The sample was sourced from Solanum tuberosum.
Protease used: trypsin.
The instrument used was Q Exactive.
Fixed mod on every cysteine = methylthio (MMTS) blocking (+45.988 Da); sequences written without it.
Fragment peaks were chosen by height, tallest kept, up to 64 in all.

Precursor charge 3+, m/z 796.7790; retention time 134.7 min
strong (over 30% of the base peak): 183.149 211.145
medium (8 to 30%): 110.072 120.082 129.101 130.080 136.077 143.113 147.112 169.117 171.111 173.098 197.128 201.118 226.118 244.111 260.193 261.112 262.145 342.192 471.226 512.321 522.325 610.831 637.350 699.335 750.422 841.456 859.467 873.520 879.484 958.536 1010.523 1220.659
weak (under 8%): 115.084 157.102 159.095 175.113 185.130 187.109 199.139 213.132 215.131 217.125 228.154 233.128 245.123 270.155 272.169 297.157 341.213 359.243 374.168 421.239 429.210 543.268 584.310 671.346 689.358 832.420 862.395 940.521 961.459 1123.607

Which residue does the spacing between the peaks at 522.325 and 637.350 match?
The distance between the peaks is 115.025, which fits the residue mass of aspartate (D), 115.027.

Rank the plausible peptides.
VAVKNPYSVPIPIMEIDYVLK
ID confidence: 0.99

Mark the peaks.
129.101 (y1-H2O); 1220.659 (y10); 1010.523 (y8); 136.077 (imm(Y)); 958.536 (b9); 171.111 (b2); 610.831 (y10++); 471.226 (int(PIME)); 147.112 (y1); 841.456 (b8-H2O); 512.321 (b5); 699.335 (int(PIMEID)); 522.325 (y4); 260.193 (y2); 879.484 (y7); 859.467 (b8); 637.350 (y5); 940.521 (b9-H2O); 584.310 (int(PIMEI)); 421.239 (b8-H2O++); 1123.607 (y9)

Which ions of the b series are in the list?
b2, b5, b8 and b9.